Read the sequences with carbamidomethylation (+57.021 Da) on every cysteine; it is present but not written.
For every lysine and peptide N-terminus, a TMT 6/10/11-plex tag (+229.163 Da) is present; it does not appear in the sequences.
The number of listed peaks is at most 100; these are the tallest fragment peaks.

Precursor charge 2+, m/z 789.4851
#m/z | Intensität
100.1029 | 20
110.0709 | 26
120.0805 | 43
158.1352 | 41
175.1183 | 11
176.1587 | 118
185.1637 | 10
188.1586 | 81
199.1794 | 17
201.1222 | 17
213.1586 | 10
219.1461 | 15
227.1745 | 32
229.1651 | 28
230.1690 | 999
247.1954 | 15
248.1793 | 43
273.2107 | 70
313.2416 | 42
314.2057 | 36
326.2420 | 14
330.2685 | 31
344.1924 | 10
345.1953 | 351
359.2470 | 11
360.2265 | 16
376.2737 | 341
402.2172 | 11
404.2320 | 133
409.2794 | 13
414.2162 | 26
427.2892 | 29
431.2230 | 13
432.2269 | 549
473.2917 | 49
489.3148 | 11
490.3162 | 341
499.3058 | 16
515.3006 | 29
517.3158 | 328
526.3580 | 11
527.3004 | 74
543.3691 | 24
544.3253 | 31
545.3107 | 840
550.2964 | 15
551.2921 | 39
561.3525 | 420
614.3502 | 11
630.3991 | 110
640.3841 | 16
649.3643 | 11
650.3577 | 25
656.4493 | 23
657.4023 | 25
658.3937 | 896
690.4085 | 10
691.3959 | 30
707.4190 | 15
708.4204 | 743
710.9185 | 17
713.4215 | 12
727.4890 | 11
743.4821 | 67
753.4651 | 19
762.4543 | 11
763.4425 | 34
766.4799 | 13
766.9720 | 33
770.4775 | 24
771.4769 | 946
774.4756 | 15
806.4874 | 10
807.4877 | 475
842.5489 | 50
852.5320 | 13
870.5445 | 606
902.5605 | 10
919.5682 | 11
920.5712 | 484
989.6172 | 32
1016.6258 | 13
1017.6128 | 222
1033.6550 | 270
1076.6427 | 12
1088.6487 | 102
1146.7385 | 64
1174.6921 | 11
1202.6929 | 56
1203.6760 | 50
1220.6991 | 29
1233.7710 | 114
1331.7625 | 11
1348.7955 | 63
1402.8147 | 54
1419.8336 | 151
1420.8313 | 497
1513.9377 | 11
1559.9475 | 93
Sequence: DSIILVFANK, probability 99%
PTMs: only the fixed ones | Calculated mass: 1576.9594 Da | Explained intensity: 83% | Backbone bonds with an ion: 9 of 9 | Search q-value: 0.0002 | Species: Nematostella vectensis | Precursor neutral mass: 1576.956 Da | Residues whose order the peaks leave open: none
Identified fragments:
  230.1690 intact tag
  771.4769 b5+
  658.3937 b4+
  545.3107 b3+
  708.4204 y4+
  870.5445 b6+
  432.2269 b2+
  920.5712 y6+
  807.4877 y5+
  561.3525 y3+
  345.1953 b1+
  376.2737 y1+
  490.3162 y2+
  517.3158 a3+
  1033.6550 y7+
  1017.6128 b7+
  404.2320 a2+
  1233.7710 y9+
  630.3991 a4+
  1088.6487 b8+
  527.3004 b3-H2O+
  743.4821 a5+
  1146.7385 y8+
  1202.6929 b9+
  842.5489 a6+
  473.2917 y2-NH3+
  120.0805 imm(F)
  314.2057 internal-SII
  227.1745 internal-II
  989.6172 a7+
  544.3253 y3-NH3+
  691.3959 y4-NH3+
  427.2892 internal-SIIL
  414.2162 b2-H2O+
  753.4651 b5-H2O+
  201.1222 internal-SI
  199.1794 internal-II-CO
  360.2265 internal-LVF
  640.3841 b4-H2O+
  326.2420 internal-ILV
  852.5320 b6-H2O+
  1016.6258 y7-NH3+
  1174.6921 a9+
  359.2470 y1-NH3+
  690.4085 y4-H2O+
  213.1586 internal-LV
  185.1637 internal-LV-CO

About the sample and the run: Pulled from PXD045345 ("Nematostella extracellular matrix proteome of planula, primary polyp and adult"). Sample origin: Nematostella vectensis. The sample: material: decellularized mesoglea (extracellular matrix). Digestion: trypsin. Spectra from Q Exactive.